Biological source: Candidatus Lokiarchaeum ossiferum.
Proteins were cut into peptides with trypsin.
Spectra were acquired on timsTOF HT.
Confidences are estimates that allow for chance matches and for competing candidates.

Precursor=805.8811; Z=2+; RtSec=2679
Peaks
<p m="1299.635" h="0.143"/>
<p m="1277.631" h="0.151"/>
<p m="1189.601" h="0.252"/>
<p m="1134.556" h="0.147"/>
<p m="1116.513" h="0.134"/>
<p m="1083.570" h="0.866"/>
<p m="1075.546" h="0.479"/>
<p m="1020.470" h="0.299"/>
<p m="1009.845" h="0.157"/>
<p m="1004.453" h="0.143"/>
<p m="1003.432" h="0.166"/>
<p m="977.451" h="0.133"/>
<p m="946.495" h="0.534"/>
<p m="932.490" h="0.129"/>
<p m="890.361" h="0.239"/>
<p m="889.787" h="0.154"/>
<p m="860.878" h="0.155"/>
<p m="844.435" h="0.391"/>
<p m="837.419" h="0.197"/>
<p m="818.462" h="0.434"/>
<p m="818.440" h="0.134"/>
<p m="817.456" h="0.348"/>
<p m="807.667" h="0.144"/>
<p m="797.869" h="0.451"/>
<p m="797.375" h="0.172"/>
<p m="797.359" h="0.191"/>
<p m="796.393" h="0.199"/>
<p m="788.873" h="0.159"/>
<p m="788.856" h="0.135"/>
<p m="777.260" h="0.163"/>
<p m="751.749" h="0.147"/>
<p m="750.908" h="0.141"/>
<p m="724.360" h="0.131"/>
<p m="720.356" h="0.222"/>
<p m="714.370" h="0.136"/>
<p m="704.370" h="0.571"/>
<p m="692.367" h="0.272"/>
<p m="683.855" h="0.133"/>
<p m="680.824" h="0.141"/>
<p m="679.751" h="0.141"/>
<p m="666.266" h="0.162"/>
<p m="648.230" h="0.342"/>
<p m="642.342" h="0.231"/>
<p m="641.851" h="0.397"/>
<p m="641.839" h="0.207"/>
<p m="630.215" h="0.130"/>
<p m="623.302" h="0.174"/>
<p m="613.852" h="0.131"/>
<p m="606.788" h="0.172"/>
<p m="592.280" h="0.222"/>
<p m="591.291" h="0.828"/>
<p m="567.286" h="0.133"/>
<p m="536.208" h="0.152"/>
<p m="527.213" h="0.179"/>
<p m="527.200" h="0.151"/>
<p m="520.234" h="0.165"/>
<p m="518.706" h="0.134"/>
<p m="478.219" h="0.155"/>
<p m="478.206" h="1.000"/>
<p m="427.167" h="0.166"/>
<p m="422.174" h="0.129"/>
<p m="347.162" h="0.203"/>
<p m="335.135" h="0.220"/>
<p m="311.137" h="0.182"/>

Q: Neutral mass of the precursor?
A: The calculation (m/z − 1.00728) × 2 returns 1609.748 Da.

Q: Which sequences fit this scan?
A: GNYSNEELLIMGDR
Assignment confidence: almost certain, 99%
Lower-ranked matches: none found

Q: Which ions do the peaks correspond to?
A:
| m/z | ion |
|---|---|
| 347.162 | y3+ |
| 478.206 | y4+ |
| 591.291 | y5+ |
| 704.370 | y6+ |
| 817.456 | y7+ |
| 946.495 | y8+ |
| 1075.546 | y9+ |
| 1189.601 | y10+ |
| 720.356 | y12++ |
| 335.135 | b3+ |
| 422.174 | b4+ |
| 536.208 | b5+ |
| 1020.470 | b9+ |
| 648.230 | b6-NH3+ |
| 777.260 | b7-NH3+ |
| 890.361 | b8-NH3+ |
| 1003.432 | b9-NH3+ |
| 1116.513 | b10-NH3+ |
| 797.359 | p-NH3++ |

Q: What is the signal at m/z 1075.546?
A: m/z 1075.546: y9+, the last 9 residues (EELLIMGDR), charge 1+.

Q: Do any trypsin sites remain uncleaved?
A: It has none.

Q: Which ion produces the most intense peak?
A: For m/z 478.206, the assignment is y4+: the last 4 residues (MGDR), charge 1+.

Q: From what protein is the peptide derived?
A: DUF2785 domain-containing protein (NEF87_001916, A0ABY6HSV3), residues 55 to 68.